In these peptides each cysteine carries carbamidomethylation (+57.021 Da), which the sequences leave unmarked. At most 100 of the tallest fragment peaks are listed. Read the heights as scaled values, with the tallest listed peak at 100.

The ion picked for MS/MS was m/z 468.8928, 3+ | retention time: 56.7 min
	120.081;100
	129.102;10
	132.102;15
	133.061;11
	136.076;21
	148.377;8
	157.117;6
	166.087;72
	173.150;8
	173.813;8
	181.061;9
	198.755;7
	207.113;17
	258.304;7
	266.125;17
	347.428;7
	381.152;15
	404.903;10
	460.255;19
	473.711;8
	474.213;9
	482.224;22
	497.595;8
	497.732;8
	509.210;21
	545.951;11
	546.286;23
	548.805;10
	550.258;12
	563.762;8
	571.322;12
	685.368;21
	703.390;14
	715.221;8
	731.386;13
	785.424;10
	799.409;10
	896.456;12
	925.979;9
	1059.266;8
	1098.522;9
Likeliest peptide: DQHQPNSRYLF
Estimated probability: 99%
Modifications: none; Precursor mass error: -1.2 ppm; Intensity explained: 55%; Bonds covered: 7 of 10; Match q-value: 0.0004; Taxon: Trichoplusia ni; Observed mass: 1403.657 Da; Order not shown by the fragments: D1-H3, S7-R8
Interpreted peaks: [(120.08, "F immonium"), (136.08, "Y immonium"), (166.09, "y1"), (266.13, "QH internal"), (381.15, "b3"), (473.71, "b8-17^2+"), (474.21, "b8-17^2+ M+1"), (482.22, "b8^2+"), (509.21, "b4"), (563.76, "b9^2+"), (685.37, "y5"), (731.39, "PNSRYL internal"), (799.41, "y6"), (896.46, "y7")]

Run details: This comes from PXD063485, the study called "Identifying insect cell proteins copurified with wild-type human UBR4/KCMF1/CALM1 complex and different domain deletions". The sample was prepared from Trichoplusia ni. Experimental condition: strain: High Five cells; material: purified recombinant human UBR4/KCMF1/CALM1 complex with copurified insect proteins; extract: HisTrap affinity and size-exclusion purification. The peptides come from proteins digested with Asp-N. Peptides were fragmented with HCD and the spectra were recorded on Orbitrap Exploris 480.